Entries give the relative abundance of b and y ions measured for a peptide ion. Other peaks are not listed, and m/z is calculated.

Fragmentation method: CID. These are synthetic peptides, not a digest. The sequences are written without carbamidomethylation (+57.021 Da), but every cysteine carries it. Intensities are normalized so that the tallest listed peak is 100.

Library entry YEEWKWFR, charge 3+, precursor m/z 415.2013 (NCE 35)
161.597 1 y2 2+
175.119 2 y1
254.637 8 y3 2+
293.113 42 b2
318.684 7 y4 2+
322.187 16 y2
368.669 3 b5 2+
422.156 7 b3
461.708 2 b6 2+
476.245 100 y6 2+
508.267 44 y3
535.243 1 b7 2+
540.767 69 y7 2+
608.235 5 b4
636.362 3 y4
736.330 2 b5
822.441 1 y5
922.409 1 b6
1069.478 1 b7

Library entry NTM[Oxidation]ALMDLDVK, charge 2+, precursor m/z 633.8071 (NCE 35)
216.098 13 b2
246.181 21 y2
295.163 1 y5 2+
361.208 22 y3
363.133 17 b3
417.225 9 y7 2+
434.170 24 b4
474.292 21 y4
526.262 34 y9 2+
547.254 40 b5
576.786 42 y10 2+
589.319 51 y5
678.295 20 b6
720.360 100 y6
793.322 11 b7
833.444 58 y7
904.481 76 y8
906.406 15 b8
1021.433 24 b9
1051.516 60 y9
1120.501 23 b10
1152.564 1 y10

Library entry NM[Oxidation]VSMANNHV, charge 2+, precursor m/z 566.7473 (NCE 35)
255.145 2 y2
262.086 55 b2
343.158 2 y6 2+
361.154 33 b3
369.188 3 y3
436.208 1 y8 2+
448.186 14 b4
483.231 25 y4
508.208 26 b9 2+
509.726 11 y9 2+
554.268 36 y5
579.227 3 b5
650.264 5 b6
685.309 28 y6
764.307 3 b7
772.341 100 y7
871.409 85 y8
878.349 1 b8
1015.408 1 b9
1018.444 1 y9

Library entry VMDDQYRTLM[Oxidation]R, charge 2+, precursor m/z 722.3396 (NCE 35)
231.116 1 b2
322.154 1 y2
346.143 2 b3
428.229 3 y6 2+
435.238 4 y3
492.258 100 y7 2+
505.224 1 b8 2+
536.286 10 y4
549.772 50 y8 2+
589.229 4 b5
607.285 8 y9 2+
672.805 10 y10 2+
752.292 1 b6
855.451 1 y6
908.393 6 b7
983.509 1 y7
1009.441 2 b8
1098.536 1 y8
1122.525 7 b9
1213.563 1 y9
1269.560 12 b10

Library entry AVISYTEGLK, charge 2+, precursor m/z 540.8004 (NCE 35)
171.113 15 b2
260.197 1 y2
284.197 15 b3
317.218 5 y3
371.229 11 b4
446.261 8 y4
455.748 78 y8 2+
505.282 5 y9 2+
534.292 1 b5
547.309 7 y5
635.340 2 b6
710.372 23 y6
764.383 2 b7
797.404 77 y7
821.404 1 b8
910.488 100 y8
934.488 13 b9
1009.556 1 y9

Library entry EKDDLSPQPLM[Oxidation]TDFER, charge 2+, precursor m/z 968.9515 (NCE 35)
304.162 1 y2
373.172 5 b3
451.230 21 y3
457.217 1 b8 2+
488.199 6 b4
505.743 1 b9 2+
562.285 1 b10 2+
566.257 4 y4
576.771 1 y9 2+
601.283 4 b5
625.298 4 y10 2+
667.305 10 y5
668.814 5 y11 2+
686.327 1 b12 2+
688.315 13 b6
725.356 1 y12 2+
743.840 1 b13 2+
782.869 1 y13 2+
785.368 2 b7
814.340 10 y6
817.374 1 b14 2+
840.383 5 y14 2+
904.430 9 y15 2+
913.426 20 b8
1010.479 1 b9
1024.477 62 y8
1123.563 5 b10
1152.535 4 y9
1249.588 100 y10
1270.598 3 b11
1336.620 43 y11
1371.646 2 b12
1449.704 15 y12
1486.673 11 b13
1564.731 8 y13
1633.741 1 b14
1679.758 4 y14
1762.784 4 b15

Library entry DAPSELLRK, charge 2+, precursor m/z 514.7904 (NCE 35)
147.113 1 y1
187.071 1 b2
284.124 1 b3
303.214 2 y2
329.716 1 y5 2+
371.156 1 b4
373.232 1 y6 2+
416.298 3 y3
421.758 100 y7 2+
441.738 1 b8 2+
457.277 40 y8 2+
500.199 1 b5
529.382 4 y4
613.283 1 b6
658.425 3 y5
726.367 1 b7
745.457 6 y6
842.509 8 y7
882.468 4 b8
913.547 1 y8

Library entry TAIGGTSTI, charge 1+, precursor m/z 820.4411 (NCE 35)
233.150 1 y2
286.176 1 b3
320.182 1 y3
343.198 3 b4
400.219 4 b5
421.229 5 y4
478.251 8 y5
501.267 26 b6
535.272 51 y6
588.299 17 b7
648.356 100 y7
689.346 35 b8
719.393 2 y8

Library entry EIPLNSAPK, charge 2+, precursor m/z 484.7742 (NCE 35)
147.113 1 y1
243.134 7 b2
244.166 3 y2
315.184 1 y6 2+
315.203 1 y3
340.187 1 b3
363.711 100 y7 2+
402.235 3 y4
420.253 1 y8 2+
453.271 1 b4
516.278 2 y5
567.314 1 b5
629.362 1 y6
654.346 1 b6
725.383 1 b7
726.414 32 y7
822.436 1 b8
839.499 1 y8

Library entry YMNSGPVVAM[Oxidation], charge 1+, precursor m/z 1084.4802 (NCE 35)
336.159 3 y3
409.154 6 b3
496.186 1 b4
532.280 58 y5
553.208 3 b5
589.301 41 y6
650.260 12 b6
676.333 28 y7
749.329 34 b7
790.376 59 y8
848.397 100 b8
919.434 98 b9
921.417 1 y9

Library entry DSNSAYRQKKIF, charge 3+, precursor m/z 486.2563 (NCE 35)
166.086 7 y1
203.066 11 b2
204.136 1 y3 2+
268.184 1 y4 2+
279.170 4 y2
317.109 1 b3
332.213 1 y5 2+
397.675 11 b7 2+
404.141 4 b4
407.265 6 y3
410.264 9 y6 2+
491.795 7 y7 2+
525.752 1 b9 2+
527.314 22 y8 2+
535.360 2 y4
570.830 59 y9 2+
589.799 8 b10 2+
627.851 100 y10 2+
638.242 7 b6
646.341 24 b11 2+
663.419 6 y5
671.367 15 y11 2+
794.343 2 b7
819.520 1 y6
922.401 1 b8
982.583 1 y7
1050.496 1 b9
1053.620 1 y8

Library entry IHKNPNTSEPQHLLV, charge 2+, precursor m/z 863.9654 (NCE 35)
251.150 4 b2
344.254 1 y3
379.245 5 b3
403.219 1 b7 2+
481.313 3 y4
493.288 12 b4
511.257 1 b9 2+
512.277 1 y9 2+
559.783 1 b10 2+
590.341 2 b5
623.812 1 b11 2+
692.342 18 b12 2+
704.384 2 b6
706.425 21 y6
738.894 23 y13 2+
748.884 56 b13 2+
805.426 100 b14 2+
805.432 100 b7
807.423 21 y14 2+
835.467 3 y7

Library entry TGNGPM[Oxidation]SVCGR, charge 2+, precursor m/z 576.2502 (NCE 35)
175.119 1 y1
232.140 20 y2
273.119 7 b3
330.141 13 b4
363.157 1 y6 2+
392.171 96 y3
411.683 30 y7 2+
427.194 1 b5
440.194 23 y8 2+
491.239 24 y4
497.216 100 y9 2+
525.726 11 y10 2+
578.271 1 y5
661.261 2 b7
725.307 25 y6
760.329 10 b8
822.360 52 y7
879.381 69 y8
920.360 6 b9
977.382 2 b10
993.424 2 y9

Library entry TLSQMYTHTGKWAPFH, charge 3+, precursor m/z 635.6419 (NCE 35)
215.139 4 b2
236.121 1 y4 2+
302.171 1 b3
303.145 1 y2
329.161 1 y5 2+
393.208 1 y6 2+
400.198 3 y3
421.719 1 y7 2+
430.230 1 b4
471.235 2 y4
472.243 3 y8 2+
532.247 1 b9 2+
540.772 2 y9 2+
560.758 1 b10 2+
561.270 2 b5
591.296 4 y10 2+
657.314 3 y5
672.828 8 y11 2+
717.845 1 b12 2+
724.333 1 b6
738.348 14 y12 2+
753.364 2 b13 2+
785.409 2 y6
802.377 11 y13 2+
825.381 1 b7
842.431 1 y7
845.893 100 y14 2+
875.424 15 b15 2+
902.435 1 y15 2+
943.478 1 y8
962.440 1 b8
1063.488 1 b9
1080.537 1 y9
1120.509 1 b10
1181.585 1 y10
1248.604 1 b11
1434.683 1 b12